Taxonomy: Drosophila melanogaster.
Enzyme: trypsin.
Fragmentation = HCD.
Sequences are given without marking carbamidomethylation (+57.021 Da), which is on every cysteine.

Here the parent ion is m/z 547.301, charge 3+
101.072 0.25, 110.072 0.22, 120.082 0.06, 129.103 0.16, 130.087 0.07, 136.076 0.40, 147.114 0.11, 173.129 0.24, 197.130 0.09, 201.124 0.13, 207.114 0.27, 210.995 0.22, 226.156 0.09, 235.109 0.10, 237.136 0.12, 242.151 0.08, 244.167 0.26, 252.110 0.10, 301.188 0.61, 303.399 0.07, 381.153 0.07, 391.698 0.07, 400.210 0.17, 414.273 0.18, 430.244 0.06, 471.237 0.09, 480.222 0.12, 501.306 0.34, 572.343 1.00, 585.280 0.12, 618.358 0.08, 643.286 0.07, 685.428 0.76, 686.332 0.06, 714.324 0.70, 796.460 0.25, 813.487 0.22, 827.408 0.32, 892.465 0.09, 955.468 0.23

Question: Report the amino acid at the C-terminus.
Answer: K = lysine.

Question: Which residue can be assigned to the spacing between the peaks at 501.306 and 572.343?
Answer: Delta = 71.037; match: alanine (A) (residue mass 71.037).

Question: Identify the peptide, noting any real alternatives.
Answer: AYVHNELQIASIGPK (confidence 99%)

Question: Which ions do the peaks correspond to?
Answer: 101.07 imm(Q) | 110.07 imm(H) | 129.10 y_1-H2O | 130.09 y_1-NH3 | 136.08 imm(Y) | 147.11 y_1 | 173.13 internal SI-CO | 201.12 internal SI | 207.11 a_2 | 226.16 y_2-H2O | 235.11 b_2 | 237.14 internal VH | 242.15 y_5-H2O++ | 244.17 y_2 | 252.11 internal HN | 301.19 y_3 | 381.15 internal HNE | 414.27 y_4 | 471.24 b_4 | 480.22 internal VHNE | 501.31 y_5 | 572.34 y_6 | 585.28 b_5 | 685.43 y_7 | 686.33 a_6 | 714.32 b_6 | 796.46 y_8-NH3 | 813.49 y_8 | 827.41 b_7 | 955.47 b_8

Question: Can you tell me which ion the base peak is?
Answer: Peak m/z 572.343 -> y_6: the last 6 residues (ASIGPK), charge 1+.